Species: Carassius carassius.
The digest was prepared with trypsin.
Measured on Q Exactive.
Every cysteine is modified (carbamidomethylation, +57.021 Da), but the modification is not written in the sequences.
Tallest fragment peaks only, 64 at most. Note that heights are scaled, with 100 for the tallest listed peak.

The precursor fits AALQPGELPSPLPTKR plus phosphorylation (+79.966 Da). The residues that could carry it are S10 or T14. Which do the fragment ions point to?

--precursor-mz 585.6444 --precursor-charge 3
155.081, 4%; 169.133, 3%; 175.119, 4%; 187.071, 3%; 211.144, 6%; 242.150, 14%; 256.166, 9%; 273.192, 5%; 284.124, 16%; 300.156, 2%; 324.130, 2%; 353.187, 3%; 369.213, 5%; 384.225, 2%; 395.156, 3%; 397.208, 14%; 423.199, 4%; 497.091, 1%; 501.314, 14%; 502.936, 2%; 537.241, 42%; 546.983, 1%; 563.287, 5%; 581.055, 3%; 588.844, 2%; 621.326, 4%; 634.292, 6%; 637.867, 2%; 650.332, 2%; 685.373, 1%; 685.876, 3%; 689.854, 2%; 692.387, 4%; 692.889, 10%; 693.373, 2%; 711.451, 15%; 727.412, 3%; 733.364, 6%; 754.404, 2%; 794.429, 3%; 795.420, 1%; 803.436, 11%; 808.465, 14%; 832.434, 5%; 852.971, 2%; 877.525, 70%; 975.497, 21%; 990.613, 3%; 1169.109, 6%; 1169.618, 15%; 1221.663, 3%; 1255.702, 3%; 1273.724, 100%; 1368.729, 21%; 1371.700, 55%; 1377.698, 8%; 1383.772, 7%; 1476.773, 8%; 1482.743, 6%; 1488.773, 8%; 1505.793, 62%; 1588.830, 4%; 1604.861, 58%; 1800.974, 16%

y4 at 501.314 and y6 at 711.451: consistent with S10, not with T14. Site: S10. Peptide: AALQPGELPS[+79.9663]PLPTKR.

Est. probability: 99%
Peak labels: 175.119 [y1], 501.314 [y4], 711.451 [y6], 975.497 [y8], 1371.700 [y12], 256.166 [b3], 384.225 [b4], 877.525 [y8-H3PO4], 990.613 [y9-H3PO4], 588.844 [y11-H3PO4 2+], 1273.724 [y12-H3PO4], 1482.743 [y13-NH3], 155.081 [int PG], 187.071 [int GE], 211.144 [int LP], 242.150 [int LQ], 284.124 [int PGE], 300.156 [int GEL], 397.208 [int PGEL]
Likely interfering peptide: HGEVNPVVHFFRSLGSSSRPK (4+), giving 324.130 [b3], 423.199 [b4], 537.241 [b5], 634.292 [b6], 733.364 [b7], 832.434 [b8], 1221.663 [y11], 1368.729 [y12], 1505.793 [y13], 1604.861 [y14], 1800.974 [y16]